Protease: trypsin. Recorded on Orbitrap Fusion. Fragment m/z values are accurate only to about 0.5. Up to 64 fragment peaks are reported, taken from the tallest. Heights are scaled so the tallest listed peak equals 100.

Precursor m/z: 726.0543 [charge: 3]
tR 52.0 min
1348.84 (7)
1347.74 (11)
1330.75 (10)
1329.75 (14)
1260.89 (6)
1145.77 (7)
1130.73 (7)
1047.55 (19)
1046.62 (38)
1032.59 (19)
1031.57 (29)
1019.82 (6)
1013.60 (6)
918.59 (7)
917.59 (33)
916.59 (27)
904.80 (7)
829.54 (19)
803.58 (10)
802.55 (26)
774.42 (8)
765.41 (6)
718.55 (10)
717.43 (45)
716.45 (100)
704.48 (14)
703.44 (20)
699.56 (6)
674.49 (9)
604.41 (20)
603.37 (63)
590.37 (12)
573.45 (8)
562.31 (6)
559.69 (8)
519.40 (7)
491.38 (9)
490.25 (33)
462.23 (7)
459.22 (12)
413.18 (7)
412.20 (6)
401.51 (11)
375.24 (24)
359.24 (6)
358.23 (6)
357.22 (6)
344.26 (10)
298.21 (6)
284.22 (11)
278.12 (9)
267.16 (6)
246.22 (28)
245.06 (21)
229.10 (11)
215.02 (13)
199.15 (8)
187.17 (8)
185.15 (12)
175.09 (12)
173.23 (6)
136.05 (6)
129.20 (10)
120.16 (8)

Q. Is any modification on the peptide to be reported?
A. No, there is none to report.

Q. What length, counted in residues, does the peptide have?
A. A total of 19 residues.

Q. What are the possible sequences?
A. KLNYALVDEVDSILIDEAR (prob. 0.99)

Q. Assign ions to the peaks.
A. y1 175.09, y2 246.22, y3 375.24, y4 490.25, y5 603.37, y6 716.45, y7 829.54, y8 916.59, y9 1031.57, y10 1130.73, b4 519.40, b5 590.37, b6 703.44, b7 802.55, b8 917.59, b9 1046.62, b10 1145.77, b11 1260.89, b12 1347.74, b12++ 674.49, y2-NH3 229.10, y3-H2O 357.22, y9-H2O 1013.60, b12-H2O 1329.75, b8++ or y8++ 459.22, b10++ or b5-NH3 573.45, Y immonium 136.05, y5 M+1 604.41, y6 M+1 717.43, b7 M+1 803.58, b8 M+1 918.59, y9 M+1 1032.59, b9 M+1 1047.55, b12-H2O M+1 1330.75, b12 M+1 1348.84

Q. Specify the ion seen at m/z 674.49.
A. m/z 674.49 = b12++; the first 12 residues (KLNYALVDEVDS), charge 2+.

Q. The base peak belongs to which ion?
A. The peak at m/z 716.45 is the ion y6, which here means the last 6 residues (LIDEAR), charge 1+.